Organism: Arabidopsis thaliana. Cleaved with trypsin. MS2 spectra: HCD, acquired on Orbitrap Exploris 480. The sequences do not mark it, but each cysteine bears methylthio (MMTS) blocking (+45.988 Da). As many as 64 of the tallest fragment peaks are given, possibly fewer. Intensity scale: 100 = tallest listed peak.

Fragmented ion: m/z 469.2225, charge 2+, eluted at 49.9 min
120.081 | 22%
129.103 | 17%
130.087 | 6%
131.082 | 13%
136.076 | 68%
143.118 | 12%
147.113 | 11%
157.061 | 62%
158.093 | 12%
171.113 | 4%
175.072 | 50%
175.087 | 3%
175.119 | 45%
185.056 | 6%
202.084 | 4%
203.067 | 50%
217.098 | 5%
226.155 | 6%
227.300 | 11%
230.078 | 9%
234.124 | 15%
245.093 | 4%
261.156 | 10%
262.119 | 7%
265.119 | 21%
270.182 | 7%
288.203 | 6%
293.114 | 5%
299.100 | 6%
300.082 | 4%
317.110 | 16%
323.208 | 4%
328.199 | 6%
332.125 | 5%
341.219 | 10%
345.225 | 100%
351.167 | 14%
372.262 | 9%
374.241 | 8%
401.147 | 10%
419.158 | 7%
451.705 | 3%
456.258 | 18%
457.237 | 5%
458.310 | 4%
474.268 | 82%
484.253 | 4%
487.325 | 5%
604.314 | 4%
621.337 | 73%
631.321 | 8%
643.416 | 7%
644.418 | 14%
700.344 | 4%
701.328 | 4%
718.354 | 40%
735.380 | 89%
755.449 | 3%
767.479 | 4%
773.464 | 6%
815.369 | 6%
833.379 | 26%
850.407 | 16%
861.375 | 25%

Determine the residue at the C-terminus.
R (arginine).

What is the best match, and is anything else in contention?
SDNFEGLR (confident)

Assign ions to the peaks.
120.081 = imm. F | 143.118 = internal-GL-CO | 158.093 = y1-NH3 | 171.113 = internal-GL | 175.072 = a2 | 175.119 = y1 | 185.056 = b2-H2O | 202.084 = internal-DN-CO | 203.067 = b2 | 230.078 = internal-DN | 234.124 = internal-NF-CO | 262.119 = internal-NF | 288.203 = y2 | 299.100 = b3-H2O | 300.082 = b3-NH3 | 317.110 = b3 | 328.199 = y3-NH3 | 345.225 = y3 | 456.258 = y4-H2O | 457.237 = y4-NH3 | 474.268 = y4 | 604.314 = y5-NH3 | 621.337 = y5 | 718.354 = y6-NH3 | 735.380 = y6 | 833.379 = y7-NH3 | 850.407 = y7